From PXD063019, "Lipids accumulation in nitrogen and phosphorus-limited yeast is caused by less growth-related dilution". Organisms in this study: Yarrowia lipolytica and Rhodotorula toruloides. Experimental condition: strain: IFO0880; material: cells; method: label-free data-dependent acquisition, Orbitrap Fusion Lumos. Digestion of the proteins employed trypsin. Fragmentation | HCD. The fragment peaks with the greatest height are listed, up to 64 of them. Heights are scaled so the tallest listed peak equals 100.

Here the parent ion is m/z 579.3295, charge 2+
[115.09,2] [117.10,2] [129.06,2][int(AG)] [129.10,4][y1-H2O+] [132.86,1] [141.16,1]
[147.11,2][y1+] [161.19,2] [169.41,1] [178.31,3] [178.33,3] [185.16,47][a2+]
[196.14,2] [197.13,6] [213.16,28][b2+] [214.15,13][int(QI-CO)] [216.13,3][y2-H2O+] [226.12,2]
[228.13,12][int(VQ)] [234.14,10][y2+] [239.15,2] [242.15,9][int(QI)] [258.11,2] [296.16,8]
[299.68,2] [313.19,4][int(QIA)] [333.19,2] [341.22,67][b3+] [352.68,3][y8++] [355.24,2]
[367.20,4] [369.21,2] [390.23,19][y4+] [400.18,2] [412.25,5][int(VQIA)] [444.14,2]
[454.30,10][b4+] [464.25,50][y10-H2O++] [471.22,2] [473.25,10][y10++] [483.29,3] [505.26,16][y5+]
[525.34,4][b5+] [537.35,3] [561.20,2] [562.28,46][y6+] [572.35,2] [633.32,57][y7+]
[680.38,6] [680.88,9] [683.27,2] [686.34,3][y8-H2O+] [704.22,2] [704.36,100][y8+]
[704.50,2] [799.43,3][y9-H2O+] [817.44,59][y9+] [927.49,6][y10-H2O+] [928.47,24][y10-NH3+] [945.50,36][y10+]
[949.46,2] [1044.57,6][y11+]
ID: IVQIAAGN(+0.98)GVSK
Certainty: 0.99
Modified residues: deamidation on N8
Error: -0.6 ppm
Share of listed intensity explained: 88%
Bond coverage: 10 of 11
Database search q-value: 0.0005